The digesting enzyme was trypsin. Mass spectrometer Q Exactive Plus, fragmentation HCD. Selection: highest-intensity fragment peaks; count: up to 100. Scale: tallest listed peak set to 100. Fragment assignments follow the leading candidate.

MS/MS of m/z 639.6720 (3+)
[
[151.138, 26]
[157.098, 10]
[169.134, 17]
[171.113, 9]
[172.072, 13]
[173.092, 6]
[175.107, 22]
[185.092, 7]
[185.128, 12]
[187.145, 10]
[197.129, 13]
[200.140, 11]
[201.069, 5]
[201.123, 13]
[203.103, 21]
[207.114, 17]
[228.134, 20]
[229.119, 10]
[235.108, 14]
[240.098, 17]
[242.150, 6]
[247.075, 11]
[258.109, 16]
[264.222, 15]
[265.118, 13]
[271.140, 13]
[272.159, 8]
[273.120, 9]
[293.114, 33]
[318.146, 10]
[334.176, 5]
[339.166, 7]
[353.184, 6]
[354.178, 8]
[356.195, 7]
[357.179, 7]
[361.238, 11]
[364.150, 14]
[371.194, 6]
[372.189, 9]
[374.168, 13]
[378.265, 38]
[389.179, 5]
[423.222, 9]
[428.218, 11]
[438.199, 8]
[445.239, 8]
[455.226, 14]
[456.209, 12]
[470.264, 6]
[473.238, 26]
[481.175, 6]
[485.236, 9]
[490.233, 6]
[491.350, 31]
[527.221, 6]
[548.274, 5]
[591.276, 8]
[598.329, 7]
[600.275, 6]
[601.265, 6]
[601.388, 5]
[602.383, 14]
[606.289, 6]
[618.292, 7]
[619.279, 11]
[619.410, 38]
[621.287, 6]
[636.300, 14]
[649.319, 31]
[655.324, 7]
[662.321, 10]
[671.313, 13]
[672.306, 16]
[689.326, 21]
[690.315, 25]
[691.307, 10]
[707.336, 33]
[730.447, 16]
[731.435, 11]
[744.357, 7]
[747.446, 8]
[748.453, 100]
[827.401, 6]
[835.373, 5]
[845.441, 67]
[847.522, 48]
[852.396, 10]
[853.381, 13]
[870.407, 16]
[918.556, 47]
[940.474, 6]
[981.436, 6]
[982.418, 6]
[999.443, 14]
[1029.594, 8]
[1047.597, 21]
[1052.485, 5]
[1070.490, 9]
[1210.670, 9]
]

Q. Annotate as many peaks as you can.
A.
m/z 151.138: y1
m/z 171.113: int AV
m/z 172.072: int GN
m/z 175.107: a2
m/z 185.092: b2-H2O
m/z 200.140: int LN-CO
m/z 201.123: int VE-CO
m/z 203.103: b2
m/z 207.114: int YA-CO
m/z 228.134: int LN
m/z 229.119: int VE
m/z 235.108: int YA
m/z 240.098: int EQ-H2O
m/z 242.150: int QL
m/z 258.109: int EQ
m/z 264.222: y2
m/z 265.118: int YE-CO
m/z 271.140: int GNV
m/z 273.120: int TGN
m/z 293.114: int YE
m/z 334.176: int VYA
m/z 339.166: int VEQ-H2O
m/z 353.184: int EQL-H2O
m/z 356.195: int QLN
m/z 357.179: int VEQ
m/z 361.238: y3-NH3
m/z 364.150: int AYE
m/z 371.194: int EQL
m/z 372.189: int TGNV
m/z 374.168: b4
m/z 378.265: y3
m/z 428.218: int AVEQ
m/z 445.239: a5
m/z 455.226: b5-H2O
m/z 456.209: b5-NH3
m/z 470.264: int VEQL
m/z 473.238: b5
m/z 485.236: int EQLN
m/z 491.350: y4
m/z 602.383: y5-NH3
m/z 618.292: b6-H2O
m/z 619.279: b6-NH3
m/z 619.410: y5
m/z 636.300: b6
m/z 689.326: b7-H2O
m/z 690.315: b7-NH3
m/z 707.336: b7
m/z 730.447: y6-H2O
m/z 731.435: y6-NH3
m/z 748.453: y6
m/z 847.522: y7
m/z 852.396: b8-H2O
m/z 853.381: b8-NH3
m/z 870.407: b8
m/z 918.556: y8
m/z 981.436: b9-H2O
m/z 982.418: b9-NH3
m/z 999.443: b9
m/z 1029.594: y9-H2O
m/z 1047.597: y9
m/z 1052.485: b10-H2O
m/z 1070.490: b10
m/z 1210.670: y10

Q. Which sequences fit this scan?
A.
1) TTGNVYAYEAVEQLNIK[+4.0251] (prob. 99%)

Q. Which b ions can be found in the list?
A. b2, b4, b5, b6, b7, b8, b9 and b10.

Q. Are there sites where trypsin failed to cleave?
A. Missed sites: 0.